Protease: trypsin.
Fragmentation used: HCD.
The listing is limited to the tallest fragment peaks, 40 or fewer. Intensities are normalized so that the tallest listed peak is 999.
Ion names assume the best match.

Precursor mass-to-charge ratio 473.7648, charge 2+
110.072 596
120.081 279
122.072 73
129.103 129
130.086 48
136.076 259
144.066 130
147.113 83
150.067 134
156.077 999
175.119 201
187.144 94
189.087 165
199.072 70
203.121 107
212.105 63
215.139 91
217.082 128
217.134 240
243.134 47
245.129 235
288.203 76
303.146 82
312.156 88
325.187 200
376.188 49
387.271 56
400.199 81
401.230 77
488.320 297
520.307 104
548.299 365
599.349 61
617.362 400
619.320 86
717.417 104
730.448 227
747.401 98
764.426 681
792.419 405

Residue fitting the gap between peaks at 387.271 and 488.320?
Subtraction gives 101.049, which matches the residue mass of threonine (T) (101.048).

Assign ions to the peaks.
mz,ion
175.119,y1+ +R
387.271,y3+ +IV
488.320,y4+ +T
617.362,y5+ +E
730.448,y6+ +L
217.082,b2+ +DT
599.349,y5-H2O+
199.072,b2-H2O+
312.156,b3-H2O+
189.087,a2+

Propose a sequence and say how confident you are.
DTLETIVR
Conf.: 0.99

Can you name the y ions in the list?
y1, y3, y4, y5 and y6.

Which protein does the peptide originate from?
Cardiomyopathy-associated protein 5 (CMYA5, Q8N3K9), residues 3637 to 3644.

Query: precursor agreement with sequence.
Compared with the calculated m/z (473.7638), the error amounts to +2.0 ppm.